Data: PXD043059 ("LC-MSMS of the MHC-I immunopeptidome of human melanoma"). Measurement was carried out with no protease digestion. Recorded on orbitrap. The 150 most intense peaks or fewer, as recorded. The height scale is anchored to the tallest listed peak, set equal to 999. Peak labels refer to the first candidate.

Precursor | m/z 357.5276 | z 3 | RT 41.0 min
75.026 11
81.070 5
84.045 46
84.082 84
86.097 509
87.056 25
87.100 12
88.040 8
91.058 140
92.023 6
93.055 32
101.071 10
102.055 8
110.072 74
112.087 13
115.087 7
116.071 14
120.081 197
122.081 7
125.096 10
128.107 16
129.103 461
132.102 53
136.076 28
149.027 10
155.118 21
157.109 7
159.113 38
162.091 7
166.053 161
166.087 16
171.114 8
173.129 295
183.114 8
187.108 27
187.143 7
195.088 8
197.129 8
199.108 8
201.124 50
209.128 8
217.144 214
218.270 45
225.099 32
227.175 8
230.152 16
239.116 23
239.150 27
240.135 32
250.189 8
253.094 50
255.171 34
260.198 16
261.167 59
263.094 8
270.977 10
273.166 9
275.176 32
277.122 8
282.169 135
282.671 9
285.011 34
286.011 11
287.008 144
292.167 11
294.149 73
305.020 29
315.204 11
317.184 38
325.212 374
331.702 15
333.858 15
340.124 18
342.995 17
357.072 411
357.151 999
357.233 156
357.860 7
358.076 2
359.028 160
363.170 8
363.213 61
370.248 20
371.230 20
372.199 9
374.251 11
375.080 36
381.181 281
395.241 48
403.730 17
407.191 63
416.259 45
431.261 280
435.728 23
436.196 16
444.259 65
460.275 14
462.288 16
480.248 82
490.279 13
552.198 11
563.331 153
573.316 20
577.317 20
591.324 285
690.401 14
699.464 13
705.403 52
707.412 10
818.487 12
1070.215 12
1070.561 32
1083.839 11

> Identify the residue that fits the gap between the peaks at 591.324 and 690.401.
Between the peaks lies a gap of 99.077, matching valine (V), for which the residue mass is 99.068.

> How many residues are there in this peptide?
Length: 9 residues.

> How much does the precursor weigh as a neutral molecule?
1069.561 Da, from (m/z − 1.00728) × 3.

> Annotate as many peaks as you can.
y1 +M[+15.9949] at 166.053 | y2 +K at 294.149 | y3 +S at 381.181 | y4 +V at 480.248 | y7^2+ +RSF at 435.728 | b2 +SI at 201.124 | b4 +RS at 444.259 | b5 +F at 591.324 | b6 +V at 690.401 | y1-CH4SO at 102.055 | y2-CH4SO at 230.152 | y2-NH3 at 277.122 | y3-CH4SO at 317.184 | y3-H2O at 363.170 | y7-CH4SO^2+ at 403.730 | b2-H2O at 183.114 | b5-H2O at 573.316 | a2 at 173.129 | a4 at 416.259 | a5 at 563.331 | internal VSK at 315.204 | internal RSFV at 490.279 | imm. K-NH3 at 84.082 | imm. L/I at 86.097 | imm. R-NH3 at 112.087 | imm. F at 120.081 | imm. L/I M+1 at 87.100

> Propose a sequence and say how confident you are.
SIRSFVSKM[+15.9949] (0.99)